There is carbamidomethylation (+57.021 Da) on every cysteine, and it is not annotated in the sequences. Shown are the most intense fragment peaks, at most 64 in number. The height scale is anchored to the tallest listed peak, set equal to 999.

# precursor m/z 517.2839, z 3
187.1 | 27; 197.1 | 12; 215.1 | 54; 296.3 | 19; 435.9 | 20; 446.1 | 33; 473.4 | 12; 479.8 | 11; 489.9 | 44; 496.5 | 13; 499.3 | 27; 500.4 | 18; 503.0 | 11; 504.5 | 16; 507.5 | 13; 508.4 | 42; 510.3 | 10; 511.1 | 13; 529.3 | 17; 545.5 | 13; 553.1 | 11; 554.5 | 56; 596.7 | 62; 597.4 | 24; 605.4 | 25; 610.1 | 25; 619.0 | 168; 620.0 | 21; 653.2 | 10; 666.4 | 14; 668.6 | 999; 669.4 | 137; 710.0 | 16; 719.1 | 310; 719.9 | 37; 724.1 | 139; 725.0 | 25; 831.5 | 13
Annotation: 489.9 (y8 2+) | 619.0 (y10 2+) | 668.6 (y11 2+) | 719.1 (y12 2+) | 215.1 (b2) | 187.1 (a2)
ID: ITVEEALQHPWVK (prob. 99%)
Modifications: none
Formula: C72H112N18O20
Monoisotopic mass: 1548.8300 Da
Mass error: -0.1 ppm
Explained intensity: 64%
Bond coverage: 4 of 12
Measured neutral mass: 1548.830 Da
Order not fixed by the main ion series: A6-K13

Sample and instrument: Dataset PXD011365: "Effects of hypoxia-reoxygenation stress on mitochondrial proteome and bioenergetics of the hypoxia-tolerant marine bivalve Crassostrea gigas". Taxonomy: Magallana gigas. Digestion: trypsin. Fragment tolerance: 0.5 m/z.